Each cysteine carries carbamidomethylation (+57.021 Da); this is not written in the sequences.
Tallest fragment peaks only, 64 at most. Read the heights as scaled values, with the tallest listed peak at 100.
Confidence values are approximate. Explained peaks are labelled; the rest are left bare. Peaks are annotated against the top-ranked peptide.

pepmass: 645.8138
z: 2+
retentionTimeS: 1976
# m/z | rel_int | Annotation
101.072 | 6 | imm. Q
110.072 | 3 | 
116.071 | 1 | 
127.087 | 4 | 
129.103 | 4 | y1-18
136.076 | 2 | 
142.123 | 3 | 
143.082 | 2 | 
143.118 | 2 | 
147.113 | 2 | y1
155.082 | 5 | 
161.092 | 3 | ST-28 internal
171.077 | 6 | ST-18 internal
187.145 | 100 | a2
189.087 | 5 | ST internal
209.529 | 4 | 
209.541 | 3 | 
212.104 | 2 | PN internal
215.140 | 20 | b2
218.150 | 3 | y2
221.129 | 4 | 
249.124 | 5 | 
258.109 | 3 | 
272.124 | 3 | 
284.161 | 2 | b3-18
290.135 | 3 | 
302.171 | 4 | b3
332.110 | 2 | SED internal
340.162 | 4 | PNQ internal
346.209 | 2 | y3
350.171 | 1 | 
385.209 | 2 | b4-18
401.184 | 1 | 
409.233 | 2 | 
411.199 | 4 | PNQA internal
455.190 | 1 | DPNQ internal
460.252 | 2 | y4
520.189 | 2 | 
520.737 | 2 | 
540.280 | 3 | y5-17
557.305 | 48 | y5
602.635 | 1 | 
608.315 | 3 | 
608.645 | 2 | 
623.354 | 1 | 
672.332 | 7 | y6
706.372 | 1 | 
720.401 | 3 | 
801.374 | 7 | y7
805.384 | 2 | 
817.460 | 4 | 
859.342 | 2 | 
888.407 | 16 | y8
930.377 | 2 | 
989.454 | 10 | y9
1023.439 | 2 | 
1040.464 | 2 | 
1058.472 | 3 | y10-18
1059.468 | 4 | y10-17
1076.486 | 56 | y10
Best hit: TISTSEDPNQAK, confident
Modified residues: none | Formula: C52H87N15O23 | Calculated monoisotopic mass: 1289.6099 Da | Mass error: +2.4 ppm | Share of listed intensity explained: 80% | Backbone bonds with an ion: 10 of 11 | Order not fixed by the main ion series: T1-I2

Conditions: Sample species: Homo sapiens. Sample conditions: material: stimulated saliva; extract: LysC and trypsin digest; method: nano-LC C18 reversed phase, Q Exactive HF, top12 DDA HCD. Frag. method: HCD.